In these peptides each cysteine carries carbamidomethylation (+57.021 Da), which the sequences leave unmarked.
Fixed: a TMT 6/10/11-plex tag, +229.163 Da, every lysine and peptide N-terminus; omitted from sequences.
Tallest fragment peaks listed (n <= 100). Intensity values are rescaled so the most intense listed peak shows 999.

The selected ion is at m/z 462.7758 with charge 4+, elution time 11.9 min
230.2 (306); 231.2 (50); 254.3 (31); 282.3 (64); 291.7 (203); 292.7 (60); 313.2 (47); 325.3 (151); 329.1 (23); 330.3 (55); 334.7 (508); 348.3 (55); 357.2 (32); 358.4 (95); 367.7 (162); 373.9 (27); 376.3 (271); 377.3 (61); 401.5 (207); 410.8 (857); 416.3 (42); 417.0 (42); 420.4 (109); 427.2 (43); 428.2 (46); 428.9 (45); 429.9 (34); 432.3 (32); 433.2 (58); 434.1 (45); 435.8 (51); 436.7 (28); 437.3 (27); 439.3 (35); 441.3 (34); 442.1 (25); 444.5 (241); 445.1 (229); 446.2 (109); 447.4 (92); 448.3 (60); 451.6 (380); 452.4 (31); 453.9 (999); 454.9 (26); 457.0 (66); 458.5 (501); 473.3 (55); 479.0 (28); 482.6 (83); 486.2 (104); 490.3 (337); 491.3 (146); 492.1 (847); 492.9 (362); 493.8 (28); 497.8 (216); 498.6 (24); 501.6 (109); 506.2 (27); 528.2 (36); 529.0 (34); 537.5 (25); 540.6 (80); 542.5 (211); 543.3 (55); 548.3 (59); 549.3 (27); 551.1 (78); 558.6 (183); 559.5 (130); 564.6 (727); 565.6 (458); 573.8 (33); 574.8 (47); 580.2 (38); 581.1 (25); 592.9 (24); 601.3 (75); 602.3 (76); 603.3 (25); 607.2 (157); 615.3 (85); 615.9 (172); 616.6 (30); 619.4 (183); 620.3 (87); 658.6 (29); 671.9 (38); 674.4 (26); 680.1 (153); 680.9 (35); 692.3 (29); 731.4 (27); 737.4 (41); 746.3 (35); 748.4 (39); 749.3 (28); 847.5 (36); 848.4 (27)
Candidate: RKEEVEENK
Confidence: 0.98
Elemental formula: C71[13C]12H141N18[15N]3O25; Mass error: +1.1 ppm; Share of listed intensity explained: 36%; Source protein: Bromodomain-containing protein 4 (BRD4, O60885); Residues whose order the peaks leave open: R1-E4
Peak labels:
b4+++ 334.7
a1 or y1-H2O 358.4
b5+++ 367.7
y1 376.3
y1 isotope 377.3
b6+++ 410.8
b7+++ 453.9
p-H2O++++ 458.5
y2 490.3
y2 isotope 491.3
b4++ 501.6
b6++ 615.3
y3 619.4
y3 isotope 620.3
b7++ 680.1
y4 748.4
y5 847.5

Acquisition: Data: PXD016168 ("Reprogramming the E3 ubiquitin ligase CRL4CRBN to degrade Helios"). Material from Homo sapiens was analysed. Recorded for this sample: run type: fraction series; strain: Jurkat; material: cells; health: T-cell acute lymphoblastic leukemia cell line; time: 4 hours; tmt channels: vehicle (DMSO) x3, ALV1 1 µM, ALV2 1 µM; fraction: 3. The protein sample was treated with trypsin for digestion. Instrument = Orbitrap Fusion Lumos; fragmentation = CID. MS2 resolution: low (0.5 m/z tolerance).